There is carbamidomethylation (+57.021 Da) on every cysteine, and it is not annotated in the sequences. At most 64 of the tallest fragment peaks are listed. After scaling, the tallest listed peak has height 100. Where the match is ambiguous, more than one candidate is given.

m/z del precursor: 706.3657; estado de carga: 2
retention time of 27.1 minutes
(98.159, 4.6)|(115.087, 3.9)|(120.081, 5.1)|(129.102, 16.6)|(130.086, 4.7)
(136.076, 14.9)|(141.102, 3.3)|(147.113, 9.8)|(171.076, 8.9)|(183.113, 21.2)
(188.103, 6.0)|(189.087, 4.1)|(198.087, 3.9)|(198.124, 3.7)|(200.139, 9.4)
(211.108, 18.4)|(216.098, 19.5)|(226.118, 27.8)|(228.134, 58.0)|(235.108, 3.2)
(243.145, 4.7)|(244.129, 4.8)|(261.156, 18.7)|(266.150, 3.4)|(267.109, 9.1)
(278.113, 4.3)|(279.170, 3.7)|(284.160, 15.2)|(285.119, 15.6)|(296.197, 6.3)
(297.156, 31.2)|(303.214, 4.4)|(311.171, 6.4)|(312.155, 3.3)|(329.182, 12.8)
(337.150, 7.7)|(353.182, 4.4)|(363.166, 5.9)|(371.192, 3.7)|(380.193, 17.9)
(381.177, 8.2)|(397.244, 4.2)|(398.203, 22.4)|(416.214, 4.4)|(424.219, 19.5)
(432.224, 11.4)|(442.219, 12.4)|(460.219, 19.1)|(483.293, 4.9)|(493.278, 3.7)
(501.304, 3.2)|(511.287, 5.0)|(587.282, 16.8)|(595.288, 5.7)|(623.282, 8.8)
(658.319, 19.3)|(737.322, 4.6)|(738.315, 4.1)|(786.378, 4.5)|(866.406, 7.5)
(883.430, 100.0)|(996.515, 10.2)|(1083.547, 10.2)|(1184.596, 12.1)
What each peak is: 147.113 y1 +K | 261.156 y2 +N | 424.219 y3 +Y | 587.282 y4 +Y | 658.319 y5 +A | 786.378 y6 +Q | 883.430 y7 +P | 442.219 y7(2+) | 996.515 y8 +L | 1083.547 y9 +S | 1184.596 y10 +T | 228.134 b2 +LN | 329.182 b3 +T | 416.214 b4 +S | 129.102 y1-H2O | 130.086 y1-NH3 | 243.145 y2-H2O | 244.129 y2-NH3 | 866.406 y7-NH3 | 211.108 b2-NH3 | 311.171 b3-H2O | 312.155 b3-NH3 | 398.203 b4-H2O | 511.287 b5-H2O | 200.139 a2 | 171.076 internal-TS-H2O | 188.103 internal-NT-CO | 189.087 internal-TS | 198.087 internal-NT-H2O | 198.124 internal-PQ-CO | 216.098 internal-NT | 226.118 internal-PQ | 235.108 internal-AY | 278.113 internal-YN | 297.156 internal-PQA | 363.166 internal-QAY | 460.219 internal-PQAY | 623.282 internal-PQAYY | 737.322 internal-PQAYYN | 136.076 Imm-Y
Best hit: LNTSLPQAYYNK, probability 99%
PTMs: none
Molecular formula: C64H98N16O20
Calculated mass: 1410.7143 Da
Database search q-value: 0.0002
Protein: Tryptophan synthase beta chain (trpB, A3DER4)
Position in protein: 116-127
Protein's organism: Acetivibrio thermocellus
Precursor neutral mass: 1410.717 Da
Order not fixed by the main ion series: L1-N2

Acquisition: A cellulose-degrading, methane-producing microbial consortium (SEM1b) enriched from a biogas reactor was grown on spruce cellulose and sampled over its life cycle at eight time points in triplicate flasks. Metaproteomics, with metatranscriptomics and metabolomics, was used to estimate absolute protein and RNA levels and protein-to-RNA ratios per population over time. The peptides come from proteins digested with trypsin. Instrument: Q Exactive, HCD.